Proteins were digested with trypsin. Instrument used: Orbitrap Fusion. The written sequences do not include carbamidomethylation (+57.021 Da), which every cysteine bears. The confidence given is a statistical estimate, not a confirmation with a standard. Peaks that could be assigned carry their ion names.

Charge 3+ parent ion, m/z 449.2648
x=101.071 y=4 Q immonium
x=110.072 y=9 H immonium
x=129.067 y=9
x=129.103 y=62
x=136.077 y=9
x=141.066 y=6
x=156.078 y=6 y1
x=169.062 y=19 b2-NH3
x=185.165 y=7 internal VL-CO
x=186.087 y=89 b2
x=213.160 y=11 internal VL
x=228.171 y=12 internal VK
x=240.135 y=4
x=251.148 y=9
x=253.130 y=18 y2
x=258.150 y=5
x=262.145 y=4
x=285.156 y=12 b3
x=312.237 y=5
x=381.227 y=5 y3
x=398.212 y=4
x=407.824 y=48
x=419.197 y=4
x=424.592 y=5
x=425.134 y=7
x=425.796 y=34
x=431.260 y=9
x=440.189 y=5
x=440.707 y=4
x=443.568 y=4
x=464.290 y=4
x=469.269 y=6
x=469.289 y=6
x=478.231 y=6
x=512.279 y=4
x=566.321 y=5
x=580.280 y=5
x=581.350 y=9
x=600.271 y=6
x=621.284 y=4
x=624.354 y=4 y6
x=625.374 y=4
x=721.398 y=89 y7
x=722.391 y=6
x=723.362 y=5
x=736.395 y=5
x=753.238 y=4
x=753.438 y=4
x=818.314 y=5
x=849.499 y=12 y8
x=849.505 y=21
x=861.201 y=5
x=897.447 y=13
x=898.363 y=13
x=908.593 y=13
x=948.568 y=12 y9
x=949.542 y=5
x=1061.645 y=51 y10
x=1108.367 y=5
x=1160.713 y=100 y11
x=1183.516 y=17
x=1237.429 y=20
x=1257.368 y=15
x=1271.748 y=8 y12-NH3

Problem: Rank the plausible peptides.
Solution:
1. GQVLVKPGSVKPH - 0.99

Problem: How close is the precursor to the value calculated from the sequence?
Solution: The computed m/z is 449.2699; the error is therefore -11.3 ppm.

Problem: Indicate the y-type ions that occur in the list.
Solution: y1, y2, y3, y6, y7, y8, y9, y10 and y11.

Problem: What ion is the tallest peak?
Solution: Peak at m/z 1160.713, assigned y11: the last 11 residues (VLVKPGSVKPH), charge 1+.

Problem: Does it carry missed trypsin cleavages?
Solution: There are none.